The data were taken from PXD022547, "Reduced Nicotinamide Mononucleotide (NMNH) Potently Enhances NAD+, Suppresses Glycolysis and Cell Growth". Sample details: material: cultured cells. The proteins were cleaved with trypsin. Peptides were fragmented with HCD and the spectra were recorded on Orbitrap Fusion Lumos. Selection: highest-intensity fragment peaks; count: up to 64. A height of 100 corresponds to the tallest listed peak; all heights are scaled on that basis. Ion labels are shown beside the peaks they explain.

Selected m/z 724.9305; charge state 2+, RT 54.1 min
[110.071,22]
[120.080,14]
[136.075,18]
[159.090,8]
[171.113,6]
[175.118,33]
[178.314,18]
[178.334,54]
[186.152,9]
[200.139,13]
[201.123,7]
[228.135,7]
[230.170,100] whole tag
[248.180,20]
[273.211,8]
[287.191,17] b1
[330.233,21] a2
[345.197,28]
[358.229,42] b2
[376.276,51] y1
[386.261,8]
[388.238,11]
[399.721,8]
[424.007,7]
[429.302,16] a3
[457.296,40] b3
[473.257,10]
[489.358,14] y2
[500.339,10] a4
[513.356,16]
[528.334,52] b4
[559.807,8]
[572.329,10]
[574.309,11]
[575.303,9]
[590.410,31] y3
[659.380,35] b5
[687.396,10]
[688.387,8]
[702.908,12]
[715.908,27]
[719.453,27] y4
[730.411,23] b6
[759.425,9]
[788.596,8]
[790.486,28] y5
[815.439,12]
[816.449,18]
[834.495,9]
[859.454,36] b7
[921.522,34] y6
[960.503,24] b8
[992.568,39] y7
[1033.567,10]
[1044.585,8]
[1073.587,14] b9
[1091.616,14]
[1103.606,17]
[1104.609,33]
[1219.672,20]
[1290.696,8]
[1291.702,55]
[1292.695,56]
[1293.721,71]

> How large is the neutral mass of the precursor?
1447.846 Da, the result of (m/z minus 1.00728) times 2.

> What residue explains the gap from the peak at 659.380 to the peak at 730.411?
The observed gap, 71.031, agrees with the residue mass of alanine (A), 71.037.

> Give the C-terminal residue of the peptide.
The residue is lysine (K).

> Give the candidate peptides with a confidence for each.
{"[TMT6plex]-GAVAMAETLK[TMT6plex]": 0.99}

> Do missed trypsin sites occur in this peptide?
No missed cleavages.

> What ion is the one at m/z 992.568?
mz=992.568; ion=y7; description=the last 7 residues (AMAETLK), charge 1+

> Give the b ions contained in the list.
b1, b2, b3, b4, b5, b6, b7, b8 and b9.

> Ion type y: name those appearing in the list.
y1, y2, y3, y4, y5, y6 and y7.